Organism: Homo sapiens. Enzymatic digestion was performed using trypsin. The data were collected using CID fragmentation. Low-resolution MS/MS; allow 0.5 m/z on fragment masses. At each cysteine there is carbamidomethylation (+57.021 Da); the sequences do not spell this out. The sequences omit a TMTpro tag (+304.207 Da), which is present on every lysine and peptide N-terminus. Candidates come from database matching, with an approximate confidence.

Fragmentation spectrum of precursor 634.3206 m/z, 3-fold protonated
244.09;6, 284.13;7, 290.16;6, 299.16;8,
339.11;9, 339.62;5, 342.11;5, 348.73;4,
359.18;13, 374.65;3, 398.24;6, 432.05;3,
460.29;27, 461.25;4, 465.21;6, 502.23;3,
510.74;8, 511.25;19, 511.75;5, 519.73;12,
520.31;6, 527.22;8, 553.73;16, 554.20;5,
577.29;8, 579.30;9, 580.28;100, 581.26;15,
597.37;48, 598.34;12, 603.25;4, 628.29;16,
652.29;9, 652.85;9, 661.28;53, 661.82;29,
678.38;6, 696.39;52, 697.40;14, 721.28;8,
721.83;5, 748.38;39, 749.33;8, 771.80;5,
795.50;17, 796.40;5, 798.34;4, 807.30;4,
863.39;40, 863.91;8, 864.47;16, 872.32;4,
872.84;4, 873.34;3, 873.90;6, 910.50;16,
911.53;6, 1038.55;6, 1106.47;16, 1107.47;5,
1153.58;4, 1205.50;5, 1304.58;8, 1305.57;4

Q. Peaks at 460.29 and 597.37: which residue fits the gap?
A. The two peaks differ by 137.08; this matches histidine (H), residue mass 137.06.

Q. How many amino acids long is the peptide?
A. Its length is 14 residues.

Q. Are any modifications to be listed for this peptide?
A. No, there is none to report.

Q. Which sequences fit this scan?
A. CDPADQDVVHTALR
Confidence in the match: 99%

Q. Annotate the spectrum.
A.
580.28  b2
661.28  y12^2
696.39  y6
597.37  y5
863.39  b5
748.38  b4
460.29  y4
795.50  y7
628.29  parent-H2O^3
553.73  b7^2
1106.47  b7
910.50  y8
581.26  b2+i
697.40  y6+i
359.18  y3
519.73  y9^2
598.34  y5+i
579.30  y5-H2O
721.28  b10^2
749.33  b4+i
299.16  y5^2
1304.58  b9
510.74  y9-H2O^2
863.91  b13^2
577.29  y10^2
678.38  y6-H2O
1038.55  y9
398.24  y7^2
465.21  b1
911.53  y8+i
796.40  y7+i
1107.47  b7+i
771.80  b11^2
1205.50  b8
603.25  b8^2
1153.58  y10
807.30  b12^2
461.25  y4+i
348.73  y6^2
1305.57  b9+i
798.34  b12-H2O^2

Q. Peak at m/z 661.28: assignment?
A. The peak at m/z 661.28 is assigned to y12^2, which represents the last 12 residues (PADQDVVHTALR), charge 2+.

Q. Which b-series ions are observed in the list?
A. b1, b2, b4, b5, b7, b8, b9, b10, b11, b12 and b13.

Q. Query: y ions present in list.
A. y3, y4, y5, y6, y7, y8, y9, y10 and y12.